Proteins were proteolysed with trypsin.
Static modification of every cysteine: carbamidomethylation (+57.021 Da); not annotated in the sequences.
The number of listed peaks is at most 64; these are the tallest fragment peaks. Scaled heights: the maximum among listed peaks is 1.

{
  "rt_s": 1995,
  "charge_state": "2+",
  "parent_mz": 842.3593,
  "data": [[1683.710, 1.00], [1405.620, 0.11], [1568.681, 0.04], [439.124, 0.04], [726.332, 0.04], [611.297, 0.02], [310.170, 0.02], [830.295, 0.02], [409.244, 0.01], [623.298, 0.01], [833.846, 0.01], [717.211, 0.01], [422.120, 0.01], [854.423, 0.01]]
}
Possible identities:
  DYCYDLKDSDVYK [secure]
PTMs: only the fixed ones; Mass error: -5.6 ppm; Matched intensity: 99%; Bonds covered: 9 of 12; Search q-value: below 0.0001; Neutral mass: 1682.704 Da; Stretches of unproven order: Y4-D5, S9-D10, Y12-K13
Ions assigned: 310.170 is y2, 409.244 is y3, 439.124 is b3, 611.297 is y5, 623.298 is y10++, 717.211 is b5, 726.332 is y6, 830.295 is b6, 833.846 is p-NH3++, 854.423 is y7, 1405.620 is y11, 1568.681 is y12, 1683.710 is p